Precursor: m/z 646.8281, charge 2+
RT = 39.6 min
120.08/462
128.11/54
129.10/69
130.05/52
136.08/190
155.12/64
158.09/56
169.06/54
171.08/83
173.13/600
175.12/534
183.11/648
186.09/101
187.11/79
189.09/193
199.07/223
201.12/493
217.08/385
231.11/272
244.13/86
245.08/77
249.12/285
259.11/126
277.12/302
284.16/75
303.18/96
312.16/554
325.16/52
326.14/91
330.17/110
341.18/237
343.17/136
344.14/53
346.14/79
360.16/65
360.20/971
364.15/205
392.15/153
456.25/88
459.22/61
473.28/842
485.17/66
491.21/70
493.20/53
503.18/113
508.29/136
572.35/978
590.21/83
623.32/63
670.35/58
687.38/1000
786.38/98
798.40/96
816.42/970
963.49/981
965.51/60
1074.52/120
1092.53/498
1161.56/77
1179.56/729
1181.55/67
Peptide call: ISEFEDVIGQR (almost certain)
Mods: none; Formula: C56H89N15O20; Backbone bonds with an ion: 10 of 10; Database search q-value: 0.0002; Source protein: Meprin A subunit beta (Mep1b, Q61847); Location: 229-239; Taxon: Mus musculus; Measured neutral mass: 1291.642 Da; Stretches of unproven order: none
Peak annotations: 120.08 -> imm. F, 158.09 -> y1-NH3+, 173.13 -> a2+, 175.12 -> y1+, 183.11 -> b2-H2O+, 186.09 -> int GQ, 189.09 -> int SE-CO, 199.07 -> int SE-H2O, 201.12 -> b2+, 217.08 -> int SE, 245.08 -> int ED, 249.12 -> int EF-CO, 259.11 -> int EF-H2O, 277.12 -> int EF, 303.18 -> y2+, 312.16 -> b3-H2O+, 330.17 -> b3+, 343.17 -> y3-NH3+, 344.14 -> int EDV, 346.14 -> int SEF-H2O, 360.20 -> y3+, 364.15 -> int SEF, 392.15 -> int FED, 456.25 -> y4-NH3+, 473.28 -> y4+, 491.21 -> int FEDV, 493.20 -> int SEFE, 572.35 -> y5+, 670.35 -> y6-NH3+, 687.38 -> y6+, 798.40 -> y7-H2O+, 816.42 -> y7+, 963.49 -> y8+, 1074.52 -> y9-H2O+, 1092.53 -> y9+, 1161.56 -> y10-H2O+, 1179.56 -> y10+

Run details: The sample was prepared from Mus musculus. Experimental condition: material: kidney mitochondrial membranes; genotype: wild type; health: healthy; time: age 4-5 weeks. The protease here was trypsin. MS/MS on Q Exactive HF, fragmentation by HCD.